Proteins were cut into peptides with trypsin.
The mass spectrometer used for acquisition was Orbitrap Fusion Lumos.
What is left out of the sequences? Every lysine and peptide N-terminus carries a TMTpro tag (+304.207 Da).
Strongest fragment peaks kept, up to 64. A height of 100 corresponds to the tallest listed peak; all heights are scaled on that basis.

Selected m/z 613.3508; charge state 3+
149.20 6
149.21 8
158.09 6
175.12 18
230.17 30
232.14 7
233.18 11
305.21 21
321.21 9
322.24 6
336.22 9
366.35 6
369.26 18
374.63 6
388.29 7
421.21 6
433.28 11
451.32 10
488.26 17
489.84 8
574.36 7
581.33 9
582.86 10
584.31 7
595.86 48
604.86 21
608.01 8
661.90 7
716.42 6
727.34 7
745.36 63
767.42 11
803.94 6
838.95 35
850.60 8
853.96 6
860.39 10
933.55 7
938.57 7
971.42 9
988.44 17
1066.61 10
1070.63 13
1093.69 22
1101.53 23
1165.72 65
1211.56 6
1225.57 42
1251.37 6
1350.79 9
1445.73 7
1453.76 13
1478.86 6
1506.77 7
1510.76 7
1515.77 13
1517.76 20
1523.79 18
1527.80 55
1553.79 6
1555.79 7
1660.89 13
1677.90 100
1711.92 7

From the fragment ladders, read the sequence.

Taking the precursor at m/z 613.3508 with its charge of 3+, we get a neutral mass of 1837.031 Da.

y ladder, read from the C-terminal end, beginning with water plus a proton (19.018):
y1 175.12: +156.10 = R
y2 232.14: +57.02 = G
y4 488.26: +256.12 = a mass that would fit Q + Q
y6 745.36: +257.10 = a mass that would fit A + W, or E + Q
y7 860.39: +115.03 = a mass that would fit D
y8 988.44: +128.05 = Q
y9 1101.53: +113.09 = L/I
The gap from the last y ion to the whole peptide (MH+) is 736.51, which corresponds to K(+304.21) with the terminal +304.21

From the N-terminus, the b series, with one proton (1.007) as its origin:
b2 850.60: +849.59 = a mass that would fit K(+304.21) + L/I, after taking off the terminal +304.21
b4 1093.69: +243.09 = a mass that would fit D + Q, or E + N, or G + W
b6 1350.79: +257.10 = a mass that would fit A + W, or E + Q
b7 1478.86: +128.07 = Q
Going from the last b ion to the whole peptide (MH+ minus water): 341.17 = a gap that this step does not resolve

The complement of y 232.14 lies 128.05 from b 1478.86: Q

Result: KLQ[gap 115.03][gap 257.10]QQGR, incomplete where a mass is shown. I and L are not distinguished.

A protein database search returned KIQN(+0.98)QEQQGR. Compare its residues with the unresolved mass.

- N(+0.98): calculated 115.027, observed 115.03
- QE: calculated 257.101, observed 257.10
Calculated mass 1837.030 Da; observed 1837.031 Da.

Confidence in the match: 99%
Annotation: 158.09 -> y1-NH3, 175.12 -> y1, 232.14 -> y2, 305.21 -> intact tag, 369.26 -> b1++, 488.26 -> y4, 489.84 -> b3++, 727.34 -> y6-H2O, 745.36 -> y6, 850.60 -> b2, 860.39 -> y7, 971.42 -> y8-NH3, 988.44 -> y8, 1093.69 -> b4, 1101.53 -> y9, 1350.79 -> b6, 1478.86 -> b7